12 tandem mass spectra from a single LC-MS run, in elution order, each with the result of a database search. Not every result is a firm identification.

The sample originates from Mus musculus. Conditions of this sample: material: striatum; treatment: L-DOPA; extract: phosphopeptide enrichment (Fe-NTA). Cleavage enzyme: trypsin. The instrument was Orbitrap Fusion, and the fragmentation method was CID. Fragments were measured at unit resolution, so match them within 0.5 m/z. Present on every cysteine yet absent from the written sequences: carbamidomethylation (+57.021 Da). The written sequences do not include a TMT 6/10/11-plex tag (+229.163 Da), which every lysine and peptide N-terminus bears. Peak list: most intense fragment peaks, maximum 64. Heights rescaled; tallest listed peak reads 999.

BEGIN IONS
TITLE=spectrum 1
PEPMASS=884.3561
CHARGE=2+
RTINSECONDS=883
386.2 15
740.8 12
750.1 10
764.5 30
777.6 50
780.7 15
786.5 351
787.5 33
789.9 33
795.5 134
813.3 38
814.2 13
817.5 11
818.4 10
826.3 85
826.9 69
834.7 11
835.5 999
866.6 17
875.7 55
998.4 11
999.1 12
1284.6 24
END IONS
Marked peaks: 386.2 y3; 835.5 prec-H3PO4++; 1284.6 b9-H3PO4
Shortlist:
1. S[+79.9663]QGCSRETS[+79.9663]PNR, probability 0.25
2. SQGCS[+79.9663]RETS[+79.9663]PNR, probability 0.20
3. SQGCSRET[+79.9663]S[+79.9663]PNR, probability 0.05
The doubt is over which residue is modified.

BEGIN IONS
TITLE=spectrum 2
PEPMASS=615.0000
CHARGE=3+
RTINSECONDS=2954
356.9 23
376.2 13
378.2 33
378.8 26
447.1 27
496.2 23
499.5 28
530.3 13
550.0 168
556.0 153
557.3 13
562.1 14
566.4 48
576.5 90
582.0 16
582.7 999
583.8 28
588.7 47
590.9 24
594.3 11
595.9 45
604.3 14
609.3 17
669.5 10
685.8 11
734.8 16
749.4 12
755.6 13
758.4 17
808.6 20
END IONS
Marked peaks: 378.2 b3-H3PO4++; 582.7 prec-H3PO4+++
Shortlist:
1. VKS[+79.9663]PGS[+79.9663]GHVK, probability 0.90
Modifications: phosphorylation on S3 and phosphorylation on S6
Elemental formula: C67[13C]12H136N17[15N]3O25P2

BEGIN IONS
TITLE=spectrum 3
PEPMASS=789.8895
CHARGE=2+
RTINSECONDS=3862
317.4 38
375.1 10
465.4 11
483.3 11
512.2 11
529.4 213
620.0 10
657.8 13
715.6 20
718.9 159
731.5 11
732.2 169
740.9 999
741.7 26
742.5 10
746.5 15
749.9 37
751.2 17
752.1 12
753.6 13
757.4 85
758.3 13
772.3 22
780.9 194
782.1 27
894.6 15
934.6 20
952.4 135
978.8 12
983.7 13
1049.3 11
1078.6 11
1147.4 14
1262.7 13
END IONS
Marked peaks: 317.4 b1; 529.4 y5; 740.9 prec-H3PO4++; 780.9 prec-H2O++; 952.4 b8-H3PO4
Shortlist:
1. SPSPSPTS[+79.9663]PGSLR, probability 0.85
2. SPSPS[+79.9663]PTSPGSLR, probability 0.05
3. SPSPSPT[+79.9663]SPGSLR, probability 0.05
The doubt is over which residue is modified.
Modifications: phosphorylation on S8
Elemental formula: C61[13C]4H109N17[15N]O25P
Source protein: Serine/threonine-protein kinase DCLK1 (Dclk1, Q9JLM8)
Residues: 330-342

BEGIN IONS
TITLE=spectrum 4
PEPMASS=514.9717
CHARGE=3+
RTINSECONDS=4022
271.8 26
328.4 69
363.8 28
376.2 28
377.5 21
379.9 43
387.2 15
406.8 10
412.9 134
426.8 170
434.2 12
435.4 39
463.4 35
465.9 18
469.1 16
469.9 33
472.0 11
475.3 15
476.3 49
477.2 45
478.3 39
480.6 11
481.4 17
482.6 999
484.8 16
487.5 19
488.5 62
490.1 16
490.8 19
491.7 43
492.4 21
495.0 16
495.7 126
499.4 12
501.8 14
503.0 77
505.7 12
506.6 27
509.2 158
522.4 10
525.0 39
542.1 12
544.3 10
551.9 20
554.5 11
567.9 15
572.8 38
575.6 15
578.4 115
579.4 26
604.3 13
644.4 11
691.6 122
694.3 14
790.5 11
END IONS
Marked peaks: 271.8 b3-H3PO4++; 328.4 b4-H3PO4++; 376.2 y1; 426.8 b5++; 482.6 prec-H3PO4+++; 509.2 prec-H2O+++; 578.4 y3; 691.6 y4
Shortlist:
1. RSS[+79.9663]LVITTK, probability 0.55
2. RS[+79.9663]SLVITTK, probability 0.45
The doubt is over which residue is modified.

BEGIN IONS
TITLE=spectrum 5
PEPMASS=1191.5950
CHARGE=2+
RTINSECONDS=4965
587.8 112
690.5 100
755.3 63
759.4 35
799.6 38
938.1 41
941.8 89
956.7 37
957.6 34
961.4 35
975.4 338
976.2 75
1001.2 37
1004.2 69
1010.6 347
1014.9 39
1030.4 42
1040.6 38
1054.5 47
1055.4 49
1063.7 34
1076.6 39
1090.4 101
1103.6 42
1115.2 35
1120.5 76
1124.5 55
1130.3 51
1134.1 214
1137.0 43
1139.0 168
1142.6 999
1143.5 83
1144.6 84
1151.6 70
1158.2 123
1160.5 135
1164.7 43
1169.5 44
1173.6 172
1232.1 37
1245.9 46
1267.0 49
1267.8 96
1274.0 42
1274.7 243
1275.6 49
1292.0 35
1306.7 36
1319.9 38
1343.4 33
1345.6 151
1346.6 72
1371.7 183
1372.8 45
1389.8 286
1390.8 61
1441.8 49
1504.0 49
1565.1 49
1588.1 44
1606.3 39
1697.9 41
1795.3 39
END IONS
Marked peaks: 587.8 b1; 690.5 y7; 759.4 y8-H2O; 941.8 b5; 975.4 y10; 1010.6 b6-H3PO4 or b15++; 1076.6 y11; 1090.4 b18-H3PO4++; 1142.6 prec-H3PO4++; 1274.7 y13; 1275.6 y13 M+1; 1306.7 b8; 1389.8 b9-H2O; 1441.8 y14; 1588.1 b11-H2O; 1697.9 y18-H3PO4
Shortlist:
1. KPASVS[+79.9663]PTTPTSPTEGEAS, probability 0.95
Modifications: phosphorylation on S6
Elemental formula: C93[13C]8H167N22[15N]2O39P
Source protein: Cytoplasmic dynein 1 light intermediate chain 1 (Dync1li1, Q8R1Q8)
Residues: 505-523

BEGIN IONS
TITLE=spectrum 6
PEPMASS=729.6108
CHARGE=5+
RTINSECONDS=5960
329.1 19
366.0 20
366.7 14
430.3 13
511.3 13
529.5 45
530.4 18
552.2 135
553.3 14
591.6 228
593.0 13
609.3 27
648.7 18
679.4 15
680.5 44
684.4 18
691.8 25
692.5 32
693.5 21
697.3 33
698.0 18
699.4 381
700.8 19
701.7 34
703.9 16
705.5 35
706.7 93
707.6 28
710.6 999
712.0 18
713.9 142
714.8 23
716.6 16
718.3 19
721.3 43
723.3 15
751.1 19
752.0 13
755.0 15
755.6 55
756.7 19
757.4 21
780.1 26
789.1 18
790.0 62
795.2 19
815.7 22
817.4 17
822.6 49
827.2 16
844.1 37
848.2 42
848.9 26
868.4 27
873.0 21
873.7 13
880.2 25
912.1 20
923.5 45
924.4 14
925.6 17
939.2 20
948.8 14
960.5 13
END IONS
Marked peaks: 529.5 b3; 530.4 b3 M+1; 591.6 y9++; 699.4 y16+++; 755.6 b5; 756.7 b5 M+1
Shortlist:
1. VTVPEAQAKS[+79.9663]PTAGDKDGPTLPSKPR, probability 0.75
2. VTVPEAQAKSPT[+79.9663]AGDKDGPTLPSKPR, probability 0.15
The doubt is over which residue is modified.
Source protein: Sodium/potassium/calcium exchanger 2 (Slc24a2, Q8BUN9)
Residues: 303-328

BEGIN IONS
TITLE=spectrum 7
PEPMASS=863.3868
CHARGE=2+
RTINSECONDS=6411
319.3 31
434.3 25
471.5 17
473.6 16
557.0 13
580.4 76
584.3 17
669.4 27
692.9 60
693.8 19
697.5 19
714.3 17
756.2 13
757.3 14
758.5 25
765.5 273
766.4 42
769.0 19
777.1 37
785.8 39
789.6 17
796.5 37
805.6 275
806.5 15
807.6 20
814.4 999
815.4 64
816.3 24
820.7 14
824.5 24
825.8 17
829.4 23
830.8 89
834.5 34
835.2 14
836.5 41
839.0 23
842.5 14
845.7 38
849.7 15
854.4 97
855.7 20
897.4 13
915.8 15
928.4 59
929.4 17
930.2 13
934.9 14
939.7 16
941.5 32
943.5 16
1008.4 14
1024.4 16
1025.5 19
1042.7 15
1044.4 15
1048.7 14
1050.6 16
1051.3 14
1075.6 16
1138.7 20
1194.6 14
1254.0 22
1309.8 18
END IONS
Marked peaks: 319.3 y3; 434.3 y4; 471.5 b3-H3PO4; 758.5 y8-H3PO4; 765.5 b5-H2O; 766.4 b5-H2O M+1; 814.4 prec-H3PO4++; 845.7 y9-H3PO4; 854.4 prec-H2O++; 941.5 b7; 1194.6 b10-H3PO4
Shortlist:
1. TAS[+79.9663]LTSAAS[+79.9663]IDGSR, probability 0.50
2. T[+79.9663]ASLTSAAS[+79.9663]IDGSR, probability 0.40
The doubt is over which residue is modified.
Source protein: Protein NDRG2 (Ndrg2, Q9QYG0)
Residues: 330-343

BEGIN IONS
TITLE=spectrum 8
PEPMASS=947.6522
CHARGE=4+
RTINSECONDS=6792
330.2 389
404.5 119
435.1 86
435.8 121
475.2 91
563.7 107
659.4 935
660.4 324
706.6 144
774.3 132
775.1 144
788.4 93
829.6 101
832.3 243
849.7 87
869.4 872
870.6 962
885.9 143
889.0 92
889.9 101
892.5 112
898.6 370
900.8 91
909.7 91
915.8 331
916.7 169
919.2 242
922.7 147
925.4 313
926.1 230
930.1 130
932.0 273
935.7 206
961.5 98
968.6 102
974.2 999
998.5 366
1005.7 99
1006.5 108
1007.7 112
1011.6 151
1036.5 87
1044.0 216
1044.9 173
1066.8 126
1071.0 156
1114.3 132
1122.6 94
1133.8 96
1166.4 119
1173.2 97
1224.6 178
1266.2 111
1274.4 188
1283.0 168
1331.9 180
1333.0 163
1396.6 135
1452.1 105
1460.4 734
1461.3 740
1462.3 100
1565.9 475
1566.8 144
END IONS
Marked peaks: 330.2 y7++ or y3-NH3; 475.2 y5; 659.4 y7; 660.4 y7 M+1; 774.3 b5; 869.4 y9; 915.8 b13++; 998.5 y10; 1005.7 y27+++; 1044.0 b16++; 1166.4 b18++; 1224.6 y12-NH3; 1274.4 b20++; 1331.9 b21++; 1460.4 b23++
Shortlist:
1. SQSELDDQHDY[+79.9663]DSVASDEDTDQEPLPSAGATR, probability 0.40
2. SQSELDDQHDYDSVAS[+79.9663]DEDTDQEPLPSAGATR, probability 0.25
3. SQSELDDQHDYDS[+79.9663]VASDEDTDQEPLPSAGATR, probability 0.10
4. SQS[+79.9663]ELDDQHDYDSVASDEDTDQEPLPSAGATR, probability 0.05
The doubt is over which residue is modified.

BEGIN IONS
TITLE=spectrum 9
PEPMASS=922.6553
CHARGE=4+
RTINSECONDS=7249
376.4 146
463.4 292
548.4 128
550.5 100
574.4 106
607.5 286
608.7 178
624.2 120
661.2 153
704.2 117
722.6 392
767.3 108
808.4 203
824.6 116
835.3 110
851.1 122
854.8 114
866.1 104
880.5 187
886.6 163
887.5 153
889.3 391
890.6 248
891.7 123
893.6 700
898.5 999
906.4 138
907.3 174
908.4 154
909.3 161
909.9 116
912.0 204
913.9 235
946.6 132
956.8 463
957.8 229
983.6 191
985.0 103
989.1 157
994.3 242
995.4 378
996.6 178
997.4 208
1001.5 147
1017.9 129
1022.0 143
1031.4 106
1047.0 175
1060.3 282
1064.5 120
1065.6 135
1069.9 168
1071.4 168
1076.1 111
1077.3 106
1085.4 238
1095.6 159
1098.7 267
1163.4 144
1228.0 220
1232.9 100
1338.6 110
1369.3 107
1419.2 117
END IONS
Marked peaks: 376.4 y1; 463.4 y2; 550.5 y3; 574.4 b4; 607.5 y4; 722.6 y5; 808.4 b6; 824.6 y12++; 898.5 prec-H3PO4++++; 956.8 b15++; 1095.6 b8; 1228.0 b19++; 1338.6 b10; 1419.2 b22++
Shortlist:
1. STGVSFWTQDSDENEQERQS[+79.9663]DTEDGSSK, probability 0.70
2. STGVSFWTQDSDENEQERQSDT[+79.9663]EDGSSK, probability 0.30
The doubt is over which residue is modified.
Source protein: Protein phosphatase 1 regulatory subunit 12A (Ppp1r12a, Q9DBR7)
Residues: 851-878

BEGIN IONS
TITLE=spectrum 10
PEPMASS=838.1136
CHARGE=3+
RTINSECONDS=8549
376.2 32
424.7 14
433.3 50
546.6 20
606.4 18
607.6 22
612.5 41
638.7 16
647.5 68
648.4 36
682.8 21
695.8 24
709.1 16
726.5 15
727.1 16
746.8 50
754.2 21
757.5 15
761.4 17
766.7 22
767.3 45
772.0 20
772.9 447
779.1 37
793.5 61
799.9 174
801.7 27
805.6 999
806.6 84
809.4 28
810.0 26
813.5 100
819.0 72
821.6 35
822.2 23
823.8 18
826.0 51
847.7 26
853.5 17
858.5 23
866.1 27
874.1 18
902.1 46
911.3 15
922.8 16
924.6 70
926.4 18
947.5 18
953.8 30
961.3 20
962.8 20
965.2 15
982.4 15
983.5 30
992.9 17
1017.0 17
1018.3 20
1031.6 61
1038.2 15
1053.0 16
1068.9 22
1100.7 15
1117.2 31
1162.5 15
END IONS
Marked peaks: 376.2 y1; 433.3 y2; 612.5 b4-H3PO4; 647.5 y4; 648.4 y4 M+1; 805.6 prec-H3PO4+++; 847.7 y6; 858.5 y12++; 902.1 y13++
Shortlist:
1. TIS[+79.9663]VSGS[+79.9663]TAKDTVTIGK, probability 0.20
2. T[+79.9663]ISVSGS[+79.9663]TAKDTVTIGK, probability 0.20
3. TIS[+79.9663]VSGST[+79.9663]AKDTVTIGK, probability 0.20
4. T[+79.9663]ISVSGST[+79.9663]AKDTVTIGK, probability 0.15
The doubt is over which residue is modified.

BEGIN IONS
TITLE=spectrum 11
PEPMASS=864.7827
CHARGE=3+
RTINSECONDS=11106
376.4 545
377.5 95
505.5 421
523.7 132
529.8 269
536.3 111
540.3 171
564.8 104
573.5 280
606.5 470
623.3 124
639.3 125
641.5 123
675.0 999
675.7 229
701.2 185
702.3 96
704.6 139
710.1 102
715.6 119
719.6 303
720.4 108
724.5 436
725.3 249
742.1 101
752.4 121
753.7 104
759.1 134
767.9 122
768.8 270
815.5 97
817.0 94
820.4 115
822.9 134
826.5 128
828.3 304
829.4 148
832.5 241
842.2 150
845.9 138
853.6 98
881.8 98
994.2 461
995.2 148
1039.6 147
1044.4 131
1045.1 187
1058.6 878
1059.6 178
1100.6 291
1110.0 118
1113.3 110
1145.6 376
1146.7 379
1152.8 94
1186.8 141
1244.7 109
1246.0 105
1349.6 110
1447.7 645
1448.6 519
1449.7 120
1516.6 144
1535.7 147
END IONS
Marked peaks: 376.4 y1; 377.5 y1 M+1; 505.5 y2; 573.5 y8++; 606.5 y3; 623.3 y9++; 675.0 b10++; 675.7 b11-H3PO4++; 704.6 y10++; 715.6 b11-H2O++; 719.6 y4; 720.4 y4 M+1; 724.5 b11++; 759.1 b12-H2O++; 767.9 b12++ or b13-H3PO4++; 768.8 y11++; 815.5 y5-NH3; 828.3 b5; 829.4 b5 M+1; 994.2 b16++; 1039.6 b8-H2O; 1044.4 b17++; 1058.6 y7; 1059.6 y7 M+1; 1145.6 y8; 1146.7 y18++; 1244.7 y9; 1447.7 b11; 1448.6 b11 M+1
Shortlist:
1. ANS[+79.9663]FVGTAQYVSPELLTEK, probability 0.90
2. ANSFVGT[+79.9663]AQYVSPELLTEK, probability 0.05
The doubt is over which residue is modified.
Modifications: phosphorylation on S3
Elemental formula: C108[13C]8H185N24[15N]2O38P

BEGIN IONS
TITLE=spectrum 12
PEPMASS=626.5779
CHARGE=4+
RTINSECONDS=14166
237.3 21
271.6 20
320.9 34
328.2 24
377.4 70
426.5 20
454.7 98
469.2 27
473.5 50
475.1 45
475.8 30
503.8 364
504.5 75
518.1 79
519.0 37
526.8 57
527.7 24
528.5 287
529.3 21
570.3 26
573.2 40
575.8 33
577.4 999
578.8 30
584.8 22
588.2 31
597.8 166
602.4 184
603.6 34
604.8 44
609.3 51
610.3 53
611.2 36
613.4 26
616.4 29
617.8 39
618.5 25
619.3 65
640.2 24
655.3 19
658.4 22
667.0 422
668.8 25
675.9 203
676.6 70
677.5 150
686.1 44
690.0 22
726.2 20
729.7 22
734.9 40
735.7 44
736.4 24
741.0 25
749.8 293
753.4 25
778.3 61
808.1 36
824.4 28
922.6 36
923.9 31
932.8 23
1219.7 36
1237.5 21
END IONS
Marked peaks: 271.6 y3-H3PO4++; 328.2 y4-H3PO4++; 454.7 y7-H3PO4++; 473.5 y2; 503.8 y7++; 528.5 y8-H3PO4++; 570.3 b9-H3PO4++; 577.4 y8++; 602.4 prec-H3PO4++++; 619.3 b9++; 655.3 y4-H3PO4; 667.0 b10-H2O++; 675.9 b10++; 677.5 y10++; 686.1 y11-H3PO4++; 734.9 y11++; 749.8 b11++; 753.4 y4; 922.6 b6; 1237.5 b9
Shortlist:
1. LPSIS[+79.9663]DLDSIFGPVLS[+79.9663]PK, probability 0.65
2. LPS[+79.9663]ISDLDSIFGPVLS[+79.9663]PK, probability 0.30
The doubt is over which residue is modified.
Source protein: SH3-containing GRB2-like protein 3-interacting protein 1 (Sgip1, Q8VD37)
Residues: 285-302